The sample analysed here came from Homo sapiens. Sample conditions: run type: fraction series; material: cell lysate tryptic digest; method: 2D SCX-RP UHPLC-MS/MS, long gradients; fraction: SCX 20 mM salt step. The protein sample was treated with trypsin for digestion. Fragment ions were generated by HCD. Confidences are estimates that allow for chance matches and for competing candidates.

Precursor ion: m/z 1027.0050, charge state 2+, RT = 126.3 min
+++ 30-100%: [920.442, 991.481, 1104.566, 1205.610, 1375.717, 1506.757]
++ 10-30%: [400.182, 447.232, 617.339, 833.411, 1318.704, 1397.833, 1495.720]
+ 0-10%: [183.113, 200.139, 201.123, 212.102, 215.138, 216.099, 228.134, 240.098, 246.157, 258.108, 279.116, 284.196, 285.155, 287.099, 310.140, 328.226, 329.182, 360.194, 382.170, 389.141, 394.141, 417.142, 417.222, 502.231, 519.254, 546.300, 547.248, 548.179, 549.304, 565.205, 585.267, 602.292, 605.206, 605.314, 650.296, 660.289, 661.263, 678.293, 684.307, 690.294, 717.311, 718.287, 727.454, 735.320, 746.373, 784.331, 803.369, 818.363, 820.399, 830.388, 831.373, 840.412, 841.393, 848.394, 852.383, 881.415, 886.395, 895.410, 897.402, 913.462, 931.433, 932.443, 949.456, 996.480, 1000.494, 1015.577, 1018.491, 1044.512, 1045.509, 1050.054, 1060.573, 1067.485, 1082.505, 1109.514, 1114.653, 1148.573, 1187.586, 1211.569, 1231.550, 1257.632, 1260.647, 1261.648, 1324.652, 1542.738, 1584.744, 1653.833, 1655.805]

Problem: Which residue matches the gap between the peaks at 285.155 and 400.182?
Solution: The spacing of 115.027 matches aspartate (D), whose residue mass is 115.027.

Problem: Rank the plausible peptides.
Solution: {"LGNDFMGITLASSQ[+0.9840]AVSNAR": "99%"}

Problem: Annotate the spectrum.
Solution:
* 215.138 = int(IT)
* 246.157 = y2
* 279.116 = int(FM)
* 285.155 = b3
* 287.099 = int(GND)
* 328.226 = int(ITL)
* 360.194 = y3
* 382.170 = b4-H2O
* 394.141 = int(DFM)
* 400.182 = b4
* 447.232 = y4
* 519.254 = a5
* 546.300 = y5
* 547.248 = b5
* 617.339 = y6
* 650.296 = a6
* 660.289 = b6-H2O
* 661.263 = b6-NH3
* 678.293 = b6
* 717.311 = b7-H2O
* 718.287 = b7-NH3
* 735.320 = b7
* 746.373 = y7
* 820.399 = a8
* 830.388 = b8-H2O
* 831.373 = b8-NH3
* 833.411 = y8
* 848.394 = b8
* 920.442 = y9
* 931.433 = b9-H2O
* 932.443 = b9-H2O isotope
* 949.456 = b9
* 991.481 = y10
* 1018.491 = parent-NH3 2+
* 1044.512 = b10-H2O
* 1045.509 = b10-NH3
* 1104.566 = y11
* 1205.610 = y12
* 1318.704 = y13
* 1375.717 = y14
* 1506.757 = y15
* 1653.833 = y16
Further peaks fit a co-eluting peptide: NLDQEQLSQVLDAM[+15.9949]FER (2+, m/z 1026.49): b2 228.134, y6 784.331, y8 996.480, y10 1211.569, y11 1324.652